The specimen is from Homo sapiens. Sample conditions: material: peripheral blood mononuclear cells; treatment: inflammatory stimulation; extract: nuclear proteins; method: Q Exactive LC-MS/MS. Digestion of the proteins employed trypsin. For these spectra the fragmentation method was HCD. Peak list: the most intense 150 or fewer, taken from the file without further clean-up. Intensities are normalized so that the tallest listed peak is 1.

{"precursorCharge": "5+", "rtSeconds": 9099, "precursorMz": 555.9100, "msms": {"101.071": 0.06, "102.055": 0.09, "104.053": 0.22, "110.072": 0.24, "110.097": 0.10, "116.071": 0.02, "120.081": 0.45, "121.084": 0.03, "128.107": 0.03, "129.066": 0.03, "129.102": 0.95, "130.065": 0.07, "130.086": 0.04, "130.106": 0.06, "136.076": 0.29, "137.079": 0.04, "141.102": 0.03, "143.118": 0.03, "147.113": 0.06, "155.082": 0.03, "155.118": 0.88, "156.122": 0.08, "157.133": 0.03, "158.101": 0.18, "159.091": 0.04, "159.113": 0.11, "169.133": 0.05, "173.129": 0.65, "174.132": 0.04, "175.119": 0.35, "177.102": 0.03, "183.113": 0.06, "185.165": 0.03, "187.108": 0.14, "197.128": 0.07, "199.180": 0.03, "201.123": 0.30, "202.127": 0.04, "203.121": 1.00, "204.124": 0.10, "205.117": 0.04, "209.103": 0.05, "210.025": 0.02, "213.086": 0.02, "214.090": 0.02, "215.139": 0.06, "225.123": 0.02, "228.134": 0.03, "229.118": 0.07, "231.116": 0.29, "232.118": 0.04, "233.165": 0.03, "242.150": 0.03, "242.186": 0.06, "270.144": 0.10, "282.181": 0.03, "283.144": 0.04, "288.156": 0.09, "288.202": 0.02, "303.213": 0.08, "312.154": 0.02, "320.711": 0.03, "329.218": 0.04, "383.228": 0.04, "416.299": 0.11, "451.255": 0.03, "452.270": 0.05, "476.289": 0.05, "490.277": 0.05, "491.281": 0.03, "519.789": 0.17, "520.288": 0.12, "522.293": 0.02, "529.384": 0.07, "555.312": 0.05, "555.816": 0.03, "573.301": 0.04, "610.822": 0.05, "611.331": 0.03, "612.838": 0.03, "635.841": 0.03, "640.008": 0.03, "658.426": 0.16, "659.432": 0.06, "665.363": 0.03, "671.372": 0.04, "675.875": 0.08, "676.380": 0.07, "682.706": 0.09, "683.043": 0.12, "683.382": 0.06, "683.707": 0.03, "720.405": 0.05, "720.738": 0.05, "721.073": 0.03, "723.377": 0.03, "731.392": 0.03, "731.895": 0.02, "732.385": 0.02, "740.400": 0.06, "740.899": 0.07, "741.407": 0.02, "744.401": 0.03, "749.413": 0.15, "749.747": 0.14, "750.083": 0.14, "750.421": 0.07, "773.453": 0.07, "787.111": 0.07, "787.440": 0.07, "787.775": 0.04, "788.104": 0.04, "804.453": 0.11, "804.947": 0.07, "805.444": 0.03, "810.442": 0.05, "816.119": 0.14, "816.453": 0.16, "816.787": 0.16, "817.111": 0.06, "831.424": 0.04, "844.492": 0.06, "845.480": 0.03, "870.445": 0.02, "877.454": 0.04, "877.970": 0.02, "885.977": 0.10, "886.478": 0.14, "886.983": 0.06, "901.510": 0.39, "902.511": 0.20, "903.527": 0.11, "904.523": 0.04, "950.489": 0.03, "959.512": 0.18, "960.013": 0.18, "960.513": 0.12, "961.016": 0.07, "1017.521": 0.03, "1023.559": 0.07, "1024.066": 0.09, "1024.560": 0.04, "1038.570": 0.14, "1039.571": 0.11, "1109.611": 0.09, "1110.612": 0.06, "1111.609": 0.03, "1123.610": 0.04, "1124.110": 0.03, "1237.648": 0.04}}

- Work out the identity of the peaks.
  y(1) +R at 175.119, y(2) +K at 303.213, y(3) +L at 416.299, y(4) +L at 529.384, y(5) +E at 658.426, y(6) +D at 773.453, y(7) +A at 844.492, y(8) +G at 901.510, y(8)^2 at 451.255, y(9) +H at 1038.570, y(9)^2 at 519.789, y(10) +A at 1109.611, y(11) +Q at 1237.648, y(12)^2 +L at 675.875, y(13)^2 +E at 740.400, y(14)^2 +K at 804.453, y(15)^2 +Y at 885.977, y(16)^2 +F at 959.512, y(16)^3 at 640.008, y(17)^2 +K at 1023.559, y(17)^3 at 682.706, y(18)^3 +L at 720.405, y(19)^2 +S at 1123.610, y(19)^3 at 749.413, y(20)^3 +I at 787.111, y(21)^3 +S at 816.119, b(2) +VM at 231.116, y(5)-H2O^2 at 320.711, y(11)-NH3^2 at 610.822, y(13)-H2O^2 at 731.392, y(15)-NH3^2 at 877.454, a(2) at 203.121, int(GA) at 129.066, int(VS-CO) at 159.113, int(SI-CO) at 173.129, int(SI-H2O) at 183.113, int(VS) at 187.108, int(SI) at 201.123, int(AH) at 209.103, int(LQ) at 242.150, int(LK) at 242.186, int(SIS-H2O) at 270.144, int(SIS) at 288.156, int(SLK) at 329.218, int(SLKF) at 476.289, immonium Q at 101.071, immonium E at 102.055, immonium M at 104.053, immonium H at 110.072, immonium F at 120.081, immonium Y at 136.076, immonium F iso1 at 121.084, immonium Y iso1 at 137.079, int(SI-CO) iso1 at 174.132, int(SI) iso1 at 202.127, a(2) iso1 at 204.124, b(2) iso1 at 232.118, y(9)^2 iso1 at 520.288, y(5) iso1 at 659.432, y(12)^2 iso1 at 676.380, y(17)^3 iso1 at 683.043, y(17)^3 iso2 at 683.382, y(18)^3 iso1 at 720.738, y(18)^3 iso2 at 721.073, y(13)-H2O^2 iso1 at 731.895, y(13)^2 iso1 at 740.899, y(13)^2 iso2 at 741.407, y(19)^3 iso1 at 749.747, y(19)^3 iso2 at 750.083, y(19)^3 iso3 at 750.421, y(20)^3 iso1 at 787.440, y(20)^3 iso2 at 787.775, y(20)^3 iso3 at 788.104, y(21)^3 iso1 at 816.453, y(21)^3 iso2 at 816.787, y(15)^2 iso1 at 886.478, y(15)^2 iso2 at 886.983, y(8) iso1 at 902.511, y(16)^2 iso1 at 960.013, y(16)^2 iso2 at 960.513, y(16)^2 iso3 at 961.016, y(17)^2 iso1 at 1024.066, y(17)^2 iso2 at 1024.560, y(9) iso1 at 1039.571, y(10) iso1 at 1110.612, y(10) iso2 at 1111.609, y(19)^2 iso1 at 1124.110

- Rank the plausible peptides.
  - VMVSISLKFYKELQAHGADELLKR [almost certain, 99%]

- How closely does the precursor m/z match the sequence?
  Error in ppm: -0.6 (calculated m/z 555.9103).

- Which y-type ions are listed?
  y1, y2, y3, y4, y5, y6, y7, y8, y9, y10, y11, y12, y13, y14, y15, y16, y17, y18, y19, y20 and y21.

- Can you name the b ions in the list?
  b2.

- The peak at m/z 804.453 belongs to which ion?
  The peak at m/z 804.453 is assigned to y(14)^2, which represents the last 14 residues (KELQAHGADELLKR), charge 2+.